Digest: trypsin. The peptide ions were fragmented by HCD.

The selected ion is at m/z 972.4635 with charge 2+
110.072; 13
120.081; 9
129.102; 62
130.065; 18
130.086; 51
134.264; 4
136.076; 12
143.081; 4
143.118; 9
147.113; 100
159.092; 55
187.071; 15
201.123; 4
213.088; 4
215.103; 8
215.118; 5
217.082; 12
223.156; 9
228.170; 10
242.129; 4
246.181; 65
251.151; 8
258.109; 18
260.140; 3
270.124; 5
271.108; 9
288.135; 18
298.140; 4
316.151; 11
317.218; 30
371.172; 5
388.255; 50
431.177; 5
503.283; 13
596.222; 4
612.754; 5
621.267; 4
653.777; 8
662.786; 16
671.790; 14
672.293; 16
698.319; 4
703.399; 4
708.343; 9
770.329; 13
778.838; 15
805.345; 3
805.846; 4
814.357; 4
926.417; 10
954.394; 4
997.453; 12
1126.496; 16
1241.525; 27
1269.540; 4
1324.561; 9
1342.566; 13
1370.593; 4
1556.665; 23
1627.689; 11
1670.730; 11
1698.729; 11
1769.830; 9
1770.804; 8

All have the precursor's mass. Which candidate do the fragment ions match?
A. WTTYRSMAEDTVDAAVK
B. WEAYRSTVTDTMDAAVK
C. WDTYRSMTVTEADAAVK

A
Matched b and y fragment ions: 19 for A, 10 for B and 11 for C.

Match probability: 99%
Labelled peaks: y1-H2O at 129.102, y1-NH3 at 130.086, Imm-Y at 136.076, internal AA at 143.081, y1 at 147.113, Imm-W at 159.092, internal DA at 187.071, internal TV at 201.123, internal VD at 215.103, internal DT at 217.082, y2-H2O at 228.170, y2 at 246.181, internal DAA at 258.109, a2 at 260.140, b2-H2O at 270.124, b2 at 288.135, internal DTV-H2O at 298.140, internal DTV at 316.151, y3 at 317.218, b3-H2O at 371.172, y4 at 388.255, internal DTVD at 431.177, y5 at 503.283, b10-NH3^2 at 612.754, b10^2 at 621.267, b11-H2O^2 at 662.786, b11^2 at 671.790, b11^2 isotope at 672.293, y7 at 703.399, b5 at 708.343, b13-NH3^2 at 770.329, b13^2 at 778.838, b14-H2O^2 at 805.345, b14-NH3^2 at 805.846, b14^2 at 814.357, b7 at 926.417, b8 at 997.453, b9 at 1126.496, b10 at 1241.525, b11-H2O at 1324.561, b11 at 1342.566, b13 at 1556.665, b15 at 1698.729